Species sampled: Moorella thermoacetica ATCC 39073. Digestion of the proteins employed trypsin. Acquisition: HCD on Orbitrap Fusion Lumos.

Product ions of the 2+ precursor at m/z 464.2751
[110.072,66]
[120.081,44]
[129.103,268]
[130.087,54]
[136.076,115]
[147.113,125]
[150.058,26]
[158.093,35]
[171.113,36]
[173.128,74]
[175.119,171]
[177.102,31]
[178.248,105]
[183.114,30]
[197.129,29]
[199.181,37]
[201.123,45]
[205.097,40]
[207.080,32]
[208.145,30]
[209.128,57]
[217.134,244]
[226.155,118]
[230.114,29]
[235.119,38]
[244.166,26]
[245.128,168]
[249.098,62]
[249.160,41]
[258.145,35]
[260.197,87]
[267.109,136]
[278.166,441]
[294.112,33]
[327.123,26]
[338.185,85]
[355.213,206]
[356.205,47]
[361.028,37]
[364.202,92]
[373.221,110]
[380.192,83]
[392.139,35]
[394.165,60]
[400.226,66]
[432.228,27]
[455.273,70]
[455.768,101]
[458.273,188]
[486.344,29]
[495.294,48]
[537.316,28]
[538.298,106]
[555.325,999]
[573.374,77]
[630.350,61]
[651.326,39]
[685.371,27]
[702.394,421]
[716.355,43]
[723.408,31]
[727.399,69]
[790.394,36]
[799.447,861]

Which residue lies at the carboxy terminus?
That is arginine (R).

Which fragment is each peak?
y1 at 175.119 | y4 at 458.273 | y5 at 555.325 | y5^2 at 278.166 | y6 at 702.394 | y7 at 799.447 | y7^2 at 400.226 | b2 at 226.155 | b3 at 373.221 | y1-NH3 at 158.093 | y2-NH3 at 245.128 | y5-H2O at 537.316 | y5-NH3 at 538.298 | y6-NH3 at 685.371 | b2-H2O at 208.145 | b2-NH3 at 209.128 | b3-H2O at 355.213 | p-H2O^2 at 455.273 | int(PV) at 197.129 | imm. F at 120.081

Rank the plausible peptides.
  KPFPPVSR	very strong, 99%

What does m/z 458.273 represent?
The peak at m/z 458.273 belongs to y4, i.e. the last 4 residues (PVSR), charge 1+.